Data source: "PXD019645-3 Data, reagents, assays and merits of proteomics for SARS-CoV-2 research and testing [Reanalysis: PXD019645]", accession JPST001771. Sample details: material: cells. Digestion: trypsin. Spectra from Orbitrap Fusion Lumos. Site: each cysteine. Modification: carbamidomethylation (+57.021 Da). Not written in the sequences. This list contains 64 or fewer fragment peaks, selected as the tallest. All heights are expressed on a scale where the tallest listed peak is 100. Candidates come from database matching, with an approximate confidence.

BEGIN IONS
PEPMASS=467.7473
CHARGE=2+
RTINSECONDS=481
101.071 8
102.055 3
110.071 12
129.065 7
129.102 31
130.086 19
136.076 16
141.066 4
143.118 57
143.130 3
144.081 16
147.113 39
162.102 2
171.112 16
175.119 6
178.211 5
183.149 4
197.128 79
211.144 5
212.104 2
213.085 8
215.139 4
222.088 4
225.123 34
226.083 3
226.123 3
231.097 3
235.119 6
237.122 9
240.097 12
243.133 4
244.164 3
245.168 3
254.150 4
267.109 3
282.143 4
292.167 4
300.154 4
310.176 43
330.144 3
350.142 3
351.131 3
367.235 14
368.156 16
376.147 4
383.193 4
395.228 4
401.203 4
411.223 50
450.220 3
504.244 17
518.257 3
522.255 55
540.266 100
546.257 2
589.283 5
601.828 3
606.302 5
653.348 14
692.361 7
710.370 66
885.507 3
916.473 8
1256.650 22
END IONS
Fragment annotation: [(540.266, "y4"), (197.128, "a2"), (710.370, "y6"), (143.118, "int(LG-CO)"), (522.255, "y4-H2O"), (411.223, "y3"), (310.176, "y2"), (147.113, "y1"), (225.123, "b2"), (129.102, "y1-H2O"), (130.086, "y1-NH3"), (171.112, "int(LG)"), (136.076, "imm(Y)"), (653.348, "y5"), (367.235, "a4"), (101.071, "imm(Q)"), (213.085, "int(ET-H2O)"), (692.361, "y6-H2O"), (300.154, "int(GLE)"), (254.150, "a3"), (401.203, "int(GLET)"), (292.167, "y2-H2O"), (395.228, "b4"), (215.139, "int(LE-CO)"), (243.133, "int(LE)"), (282.143, "b3"), (102.055, "imm(E)"), (231.097, "int(ET)")]
Suggested sequence: (-17.03)-QLGLETYK
How sure: 0.99
Also possible: none close
Elemental formula: C43H67N9O14; Calculated mass: 933.4807 Da; Explained intensity: 76%; Backbone bonds with an ion: 6 of 7; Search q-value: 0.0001; Measured neutral mass: 933.480 Da